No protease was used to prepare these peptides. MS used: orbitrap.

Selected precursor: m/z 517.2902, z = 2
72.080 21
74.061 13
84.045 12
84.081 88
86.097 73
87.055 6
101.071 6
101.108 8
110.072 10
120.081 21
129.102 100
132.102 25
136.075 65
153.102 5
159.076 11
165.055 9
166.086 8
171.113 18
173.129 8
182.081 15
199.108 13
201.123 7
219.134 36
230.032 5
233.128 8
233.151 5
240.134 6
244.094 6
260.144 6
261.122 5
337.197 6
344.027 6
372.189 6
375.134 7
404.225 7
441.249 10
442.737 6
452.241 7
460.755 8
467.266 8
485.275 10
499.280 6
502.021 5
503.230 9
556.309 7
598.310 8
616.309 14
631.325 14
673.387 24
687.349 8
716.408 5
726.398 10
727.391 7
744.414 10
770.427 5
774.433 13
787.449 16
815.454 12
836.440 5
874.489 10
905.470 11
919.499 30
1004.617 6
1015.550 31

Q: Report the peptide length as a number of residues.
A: Residue count: 9.

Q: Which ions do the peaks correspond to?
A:
132.102 → y_1+
219.134 → y_2+
774.433 → y_7+
905.470 → y_8+
260.144 → b_2+
503.230 → b_4+
631.325 → b_5+
744.414 → b_6+
815.454 → b_7+
201.123 → y_2-H2O+
726.398 → b_6-H2O+
727.391 → b_6-NH3+
442.737 → b_8-H2O++
101.108 → a_1+
787.449 → a_7+
372.189 → int NEK
375.134 → int MNE
485.275 → int NEKI
84.045 → Imm-E-H2O
84.081 → Imm-K-NH3
86.097 → Imm-L/I
87.055 → Imm-N

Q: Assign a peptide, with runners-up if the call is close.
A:
1) KMNEKIASL | 99%

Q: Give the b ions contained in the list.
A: b2, b4, b5, b6 and b7.